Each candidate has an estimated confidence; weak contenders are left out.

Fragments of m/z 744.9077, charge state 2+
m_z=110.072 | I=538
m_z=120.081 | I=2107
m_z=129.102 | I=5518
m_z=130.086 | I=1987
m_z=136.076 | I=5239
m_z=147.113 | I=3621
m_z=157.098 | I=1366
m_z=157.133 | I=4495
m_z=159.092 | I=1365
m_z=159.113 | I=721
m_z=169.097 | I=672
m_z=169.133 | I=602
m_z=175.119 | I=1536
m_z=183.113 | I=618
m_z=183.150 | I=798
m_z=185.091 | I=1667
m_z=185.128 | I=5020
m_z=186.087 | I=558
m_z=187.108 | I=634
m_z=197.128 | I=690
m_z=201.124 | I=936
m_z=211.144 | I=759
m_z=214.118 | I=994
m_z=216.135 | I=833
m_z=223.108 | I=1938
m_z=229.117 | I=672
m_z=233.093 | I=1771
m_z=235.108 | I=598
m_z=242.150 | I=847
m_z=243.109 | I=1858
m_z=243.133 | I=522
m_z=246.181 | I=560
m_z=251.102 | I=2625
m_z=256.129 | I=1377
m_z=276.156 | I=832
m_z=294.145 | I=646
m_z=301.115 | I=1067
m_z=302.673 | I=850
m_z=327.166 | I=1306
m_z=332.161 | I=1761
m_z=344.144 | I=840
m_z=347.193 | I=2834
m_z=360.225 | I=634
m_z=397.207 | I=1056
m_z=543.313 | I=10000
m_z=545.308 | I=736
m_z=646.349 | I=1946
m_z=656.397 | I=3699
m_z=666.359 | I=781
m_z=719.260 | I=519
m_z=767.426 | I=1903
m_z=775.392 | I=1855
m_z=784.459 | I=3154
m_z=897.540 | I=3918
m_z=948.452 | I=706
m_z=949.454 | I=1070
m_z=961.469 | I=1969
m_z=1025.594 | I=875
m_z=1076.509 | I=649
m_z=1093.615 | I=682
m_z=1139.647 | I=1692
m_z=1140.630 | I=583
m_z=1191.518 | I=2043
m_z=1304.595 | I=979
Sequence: YSVNQLQLPVAEK (confidence 99%)
Elemental formula: C67H109N17O21
Calculated mass: 1487.7984 Da
Error: +1.6 ppm
Taxon: Brachypodium distachyon
Order taken from the database: Y1-S2, P9-V10
Annotated peaks: 129.102 [y(1)-H2O], 130.086 [y(1)-NH3], 136.076 [imm Y], 147.113 [y(1)], 159.113 [internal SV-CO], 169.097 [internal SV-H2O], 169.133 [internal PV-CO], 183.150 [internal LP-CO], 187.108 [internal SV], 197.128 [internal PV], 211.144 [internal LP], 214.118 [internal VN], 223.108 [a(2)], 233.093 [b(2)-H2O], 242.150 [internal QL], 243.109 [internal NQ], 251.102 [b(2)], 276.156 [y(2)], 332.161 [b(3)-H2O], 347.193 [y(3)], 397.207 [internal PVAE], 543.313 [y(5)], 656.397 [y(6)], 767.426 [y(7)-NH3], 784.459 [y(7)], 897.540 [y(8)], 1025.594 [y(9)], 1139.647 [y(10)]

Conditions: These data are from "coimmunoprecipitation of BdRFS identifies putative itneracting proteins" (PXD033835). The biological source of the sample is Brachypodium distachyon. Experimental condition: material: leaf; health: healthy; extract: co-immunoprecipitation eluate, in-gel trypsin digest. The protease here was trypsin. Spectra from Q Exactive HF. Processing: isotope clusters collapsed and converted to charge 1; other peaks left as measured.